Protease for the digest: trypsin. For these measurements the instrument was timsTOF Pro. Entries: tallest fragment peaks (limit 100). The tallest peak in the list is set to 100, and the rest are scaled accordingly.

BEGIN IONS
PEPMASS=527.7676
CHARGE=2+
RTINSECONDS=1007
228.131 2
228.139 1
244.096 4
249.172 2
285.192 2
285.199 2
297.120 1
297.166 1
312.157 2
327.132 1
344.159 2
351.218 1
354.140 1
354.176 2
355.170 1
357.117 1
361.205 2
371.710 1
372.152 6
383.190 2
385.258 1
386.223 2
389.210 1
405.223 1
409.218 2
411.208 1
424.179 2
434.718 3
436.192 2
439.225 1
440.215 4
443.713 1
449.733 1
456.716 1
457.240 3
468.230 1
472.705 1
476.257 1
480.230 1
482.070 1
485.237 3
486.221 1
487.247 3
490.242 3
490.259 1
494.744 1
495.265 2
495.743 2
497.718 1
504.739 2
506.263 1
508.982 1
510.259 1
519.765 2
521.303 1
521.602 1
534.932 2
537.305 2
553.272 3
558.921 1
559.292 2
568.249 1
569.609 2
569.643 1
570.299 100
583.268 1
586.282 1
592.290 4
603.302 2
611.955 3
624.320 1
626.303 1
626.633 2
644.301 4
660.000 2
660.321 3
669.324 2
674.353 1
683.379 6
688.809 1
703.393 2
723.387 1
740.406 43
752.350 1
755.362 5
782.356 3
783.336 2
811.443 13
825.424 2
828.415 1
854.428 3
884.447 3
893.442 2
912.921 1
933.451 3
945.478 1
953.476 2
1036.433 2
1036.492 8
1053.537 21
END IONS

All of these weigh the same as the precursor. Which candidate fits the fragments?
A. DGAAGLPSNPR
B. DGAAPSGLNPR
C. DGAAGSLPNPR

A - DGAAGLPSNPR.

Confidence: 99%
Annotated peaks:
m/z 244.096: b3
m/z 297.120: b4-H2O
m/z 344.159: a5
m/z 354.140: b5-H2O
m/z 372.152: b5
m/z 457.240: a6
m/z 485.237: b6
m/z 553.272: y5-NH3
m/z 570.299: y5
m/z 669.324: b8
m/z 683.379: y6
m/z 723.387: y7-NH3
m/z 740.406: y7
m/z 811.443: y8